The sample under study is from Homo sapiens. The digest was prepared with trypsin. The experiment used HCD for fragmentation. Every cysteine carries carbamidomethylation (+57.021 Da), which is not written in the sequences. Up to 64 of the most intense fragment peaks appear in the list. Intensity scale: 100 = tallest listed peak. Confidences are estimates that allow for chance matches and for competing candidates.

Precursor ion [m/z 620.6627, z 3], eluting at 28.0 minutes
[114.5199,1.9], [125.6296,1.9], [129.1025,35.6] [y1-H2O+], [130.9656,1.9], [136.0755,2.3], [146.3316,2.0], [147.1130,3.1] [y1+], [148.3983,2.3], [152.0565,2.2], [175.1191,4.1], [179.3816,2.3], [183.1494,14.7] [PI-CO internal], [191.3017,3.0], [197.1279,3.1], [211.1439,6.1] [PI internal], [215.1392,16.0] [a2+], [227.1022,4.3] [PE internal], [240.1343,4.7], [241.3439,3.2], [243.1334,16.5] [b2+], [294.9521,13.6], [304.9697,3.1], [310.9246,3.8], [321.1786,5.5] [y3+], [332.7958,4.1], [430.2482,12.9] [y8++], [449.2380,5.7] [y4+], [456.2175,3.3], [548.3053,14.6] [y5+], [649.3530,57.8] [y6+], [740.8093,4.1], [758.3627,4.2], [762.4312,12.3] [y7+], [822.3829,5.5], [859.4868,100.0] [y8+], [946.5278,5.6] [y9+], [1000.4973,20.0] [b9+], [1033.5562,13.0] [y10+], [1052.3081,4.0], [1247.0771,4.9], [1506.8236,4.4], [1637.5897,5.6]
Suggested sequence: LEKPETQSSPITVQSSK with an M+1 precursor 90%
Modified residues: none
Molecular formula: C79H135N21O30
Cleavages seen: 10 of 16
Neutral mass: 1858.966 Da (M+1 peak)